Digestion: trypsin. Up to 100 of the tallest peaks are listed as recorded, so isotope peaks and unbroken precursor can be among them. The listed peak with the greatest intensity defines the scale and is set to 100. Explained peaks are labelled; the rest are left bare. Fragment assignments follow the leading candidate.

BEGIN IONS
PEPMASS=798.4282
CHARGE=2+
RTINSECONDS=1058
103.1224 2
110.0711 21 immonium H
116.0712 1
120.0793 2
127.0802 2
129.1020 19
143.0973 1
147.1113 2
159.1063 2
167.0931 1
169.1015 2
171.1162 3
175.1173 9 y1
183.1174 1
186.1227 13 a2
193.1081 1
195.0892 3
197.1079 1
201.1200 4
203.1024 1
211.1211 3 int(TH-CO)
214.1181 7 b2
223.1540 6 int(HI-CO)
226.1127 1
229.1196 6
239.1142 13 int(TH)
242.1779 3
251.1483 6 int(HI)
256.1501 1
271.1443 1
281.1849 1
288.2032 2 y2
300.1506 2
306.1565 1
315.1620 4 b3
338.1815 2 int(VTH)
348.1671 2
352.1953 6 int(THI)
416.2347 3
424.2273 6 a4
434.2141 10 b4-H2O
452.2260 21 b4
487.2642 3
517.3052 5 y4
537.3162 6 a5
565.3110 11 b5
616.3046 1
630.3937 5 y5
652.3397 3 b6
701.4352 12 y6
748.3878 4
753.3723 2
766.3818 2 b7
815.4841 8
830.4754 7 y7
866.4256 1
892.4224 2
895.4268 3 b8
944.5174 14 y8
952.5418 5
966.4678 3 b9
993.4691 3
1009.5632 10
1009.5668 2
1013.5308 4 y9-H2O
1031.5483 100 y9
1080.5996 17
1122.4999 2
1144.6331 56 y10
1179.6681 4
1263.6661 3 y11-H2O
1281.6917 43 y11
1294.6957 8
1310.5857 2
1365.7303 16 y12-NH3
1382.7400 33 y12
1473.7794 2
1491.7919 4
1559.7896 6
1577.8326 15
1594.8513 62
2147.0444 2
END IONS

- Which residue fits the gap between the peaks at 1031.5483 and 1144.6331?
  gap=113.0848; residue=leucine or isoleucine (L/I); residue mass=113.0841

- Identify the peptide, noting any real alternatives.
  NVTHISNEALTQIR
How sure: confident, 99%
Other candidates: none
Looks chimeric with: SVVSTETFEEPSQR/2 at m/z 798.38, with y4 487.2642, y5 616.3046, y7 892.4224, y8 993.4691, y9 1122.4999, y11 1310.5857